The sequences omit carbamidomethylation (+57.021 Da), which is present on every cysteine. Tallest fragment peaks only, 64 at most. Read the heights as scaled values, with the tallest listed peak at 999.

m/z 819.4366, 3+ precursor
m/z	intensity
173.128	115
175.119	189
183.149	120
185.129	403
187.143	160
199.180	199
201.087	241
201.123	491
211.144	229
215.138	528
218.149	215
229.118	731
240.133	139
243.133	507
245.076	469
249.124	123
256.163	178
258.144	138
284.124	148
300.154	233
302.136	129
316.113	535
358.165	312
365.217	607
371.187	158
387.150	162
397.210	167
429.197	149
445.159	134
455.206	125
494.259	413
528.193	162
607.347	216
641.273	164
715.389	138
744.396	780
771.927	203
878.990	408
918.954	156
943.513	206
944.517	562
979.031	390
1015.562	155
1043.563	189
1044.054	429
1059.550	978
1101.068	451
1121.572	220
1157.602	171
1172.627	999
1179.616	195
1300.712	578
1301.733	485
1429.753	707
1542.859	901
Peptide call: AALDEAETILEKIDSLHLEFAK (near certain)
Monoisotopic mass: 2455.2846 Da
Mass error: +1.4 ppm
Share of listed intensity explained: 79%
Protein match: F-actin cross-linking protein (DPMN_090261, A0A9D4KXE1)
Species: Dreissena polymorpha
Observed mass: 2455.288 Da
Annotated peaks:
* 185.129 = internal-AL
* 187.143 = internal-TI-CO
* 201.087 = internal-EA
* 201.123 = y2-NH3
* 215.138 = internal-TI
* 218.149 = y2
* 229.118 = internal-LD
* 240.133 = internal-EK-H2O
* 243.133 = internal-LE
* 245.076 = internal-DE
* 256.163 = b3
* 258.144 = internal-EK
* 284.124 = internal-AET-H2O
* 300.154 = internal-ALD
* 302.136 = internal-AET
* 316.113 = internal-DEA
* 365.217 = y3
* 371.187 = b4
* 429.197 = internal-ALDE
* 494.259 = y4
* 607.347 = y5
* 715.389 = y12++
* 744.396 = y6
* 771.927 = y13++
* 878.990 = y15++
* 943.513 = y16++
* 944.517 = y8
* 979.031 = y17++
* 1043.563 = y18++
* 1059.550 = y9
* 1101.068 = y19++
* 1157.602 = y20++
* 1172.627 = y10
* 1300.712 = y11
* 1429.753 = y12
* 1542.859 = y13

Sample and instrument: The sample derives from Dreissena polymorpha. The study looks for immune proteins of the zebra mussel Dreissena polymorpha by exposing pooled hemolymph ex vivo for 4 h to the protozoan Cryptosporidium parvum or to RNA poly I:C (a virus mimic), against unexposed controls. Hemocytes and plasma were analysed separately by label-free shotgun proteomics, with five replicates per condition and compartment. Digestion: trypsin. What were the spectra measured on? Q Exactive HF.